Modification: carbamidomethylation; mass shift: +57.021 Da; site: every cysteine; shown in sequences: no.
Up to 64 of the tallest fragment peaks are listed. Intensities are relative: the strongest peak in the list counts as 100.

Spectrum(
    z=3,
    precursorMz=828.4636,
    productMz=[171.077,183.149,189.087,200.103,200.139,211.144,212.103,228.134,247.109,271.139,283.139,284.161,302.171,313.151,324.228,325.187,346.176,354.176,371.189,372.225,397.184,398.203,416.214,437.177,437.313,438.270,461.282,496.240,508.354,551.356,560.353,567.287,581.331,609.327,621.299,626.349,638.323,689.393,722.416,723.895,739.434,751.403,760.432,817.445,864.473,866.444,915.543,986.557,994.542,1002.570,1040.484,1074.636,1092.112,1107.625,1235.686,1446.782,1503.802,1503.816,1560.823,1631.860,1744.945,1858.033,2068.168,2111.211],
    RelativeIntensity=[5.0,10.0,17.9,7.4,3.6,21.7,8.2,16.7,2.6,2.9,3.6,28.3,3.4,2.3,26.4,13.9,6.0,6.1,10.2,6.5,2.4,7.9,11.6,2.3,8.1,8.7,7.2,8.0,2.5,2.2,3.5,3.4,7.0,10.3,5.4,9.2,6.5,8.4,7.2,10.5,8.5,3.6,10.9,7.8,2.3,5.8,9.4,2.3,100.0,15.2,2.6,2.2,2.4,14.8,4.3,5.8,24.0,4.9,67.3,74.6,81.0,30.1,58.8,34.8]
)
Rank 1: STLNPLIIAGGPNGALPHAEVTGRK
Chance of being right: 0.99
PTMs: none
Organism: Nitrososphaera viennensis
Annotated peaks:
m/z 171.08: b2-H2O+
m/z 183.15: internal-PL-CO
m/z 189.09: b2+
m/z 200.14: internal-LN-CO
m/z 211.14: internal-PL
m/z 212.10: internal-NP
m/z 228.13: internal-LN
m/z 283.14: internal-AGGP
m/z 284.16: b3-H2O+
m/z 302.17: b3+
m/z 324.23: internal-PLI
m/z 325.19: internal-LNP
m/z 398.20: b4-H2O+
m/z 416.21: b4+
m/z 437.31: internal-PLII
m/z 438.27: internal-LNPL
m/z 461.28: y4+
m/z 496.24: b5-NH3+
m/z 560.35: y5+
m/z 609.33: b6-NH3+
m/z 626.35: b6+
m/z 689.39: y6+
m/z 723.90: y14++
m/z 739.43: b7+
m/z 760.43: y7+
m/z 994.54: y9+
m/z 1107.63: y10+
m/z 1235.69: y12+
m/z 1446.78: y14+
m/z 1503.80: y15+
m/z 1560.82: y16+
m/z 1631.86: y17+
m/z 1744.95: y18+
m/z 1858.03: y19+
m/z 2068.17: y21+

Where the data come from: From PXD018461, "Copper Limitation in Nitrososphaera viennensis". Species sampled: Nitrososphaera viennensis EN76. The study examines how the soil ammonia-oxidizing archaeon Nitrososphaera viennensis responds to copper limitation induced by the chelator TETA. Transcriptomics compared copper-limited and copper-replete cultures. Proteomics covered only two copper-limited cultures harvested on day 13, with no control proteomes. Digest: trypsin. Data were collected on Q Exactive Plus. Multiply charged fragments may be listed at their singly charged m/z, since the data were charge-deconvoluted.